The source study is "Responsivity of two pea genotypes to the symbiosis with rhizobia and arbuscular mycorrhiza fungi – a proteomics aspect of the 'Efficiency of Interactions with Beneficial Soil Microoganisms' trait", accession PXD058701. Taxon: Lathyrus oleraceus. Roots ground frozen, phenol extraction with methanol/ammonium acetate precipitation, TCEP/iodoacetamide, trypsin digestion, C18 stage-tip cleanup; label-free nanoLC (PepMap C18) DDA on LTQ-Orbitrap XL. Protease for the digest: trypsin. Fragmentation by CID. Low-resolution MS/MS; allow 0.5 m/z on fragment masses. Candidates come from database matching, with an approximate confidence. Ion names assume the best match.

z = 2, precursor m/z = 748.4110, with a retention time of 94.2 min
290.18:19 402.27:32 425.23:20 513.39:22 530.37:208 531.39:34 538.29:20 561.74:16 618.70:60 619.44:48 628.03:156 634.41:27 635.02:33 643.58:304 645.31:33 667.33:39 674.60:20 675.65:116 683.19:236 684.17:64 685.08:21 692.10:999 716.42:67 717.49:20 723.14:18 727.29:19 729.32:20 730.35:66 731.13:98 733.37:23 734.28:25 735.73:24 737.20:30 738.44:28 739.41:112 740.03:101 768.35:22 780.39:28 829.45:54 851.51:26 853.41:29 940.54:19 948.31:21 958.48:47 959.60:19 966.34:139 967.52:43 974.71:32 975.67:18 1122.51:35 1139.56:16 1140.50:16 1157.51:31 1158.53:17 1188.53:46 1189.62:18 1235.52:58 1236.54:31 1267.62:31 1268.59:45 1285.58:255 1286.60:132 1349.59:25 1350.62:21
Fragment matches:
692.10	y12^2
643.58	y11^2
1285.58	y11
530.37	y4
966.34	b9
1286.60	y11+i
675.65	b12^2
739.41	precursor-18^2
716.42	y6
1235.52	b11
829.45	y7
958.48	y8
1188.53	y10
1268.59	y11-17
967.52	b9+i
667.33	b6
1122.51	b10
531.39	y4+i
645.31	y5
1236.54	b11+i
1267.62	y11-18
780.39	b7
851.51	b8
1349.59	b12
513.39	y4-17
948.31	b9-18
1350.62	b12+i
717.49	y6+i
959.60	y8+i
1189.62	y10+i
Peptide call: IPPTEEIADRINK (confidence 99%)
Chemical formula: C65H110N18O22
Bond coverage: 11 of 12
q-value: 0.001
Stretches of unproven order: T4-E5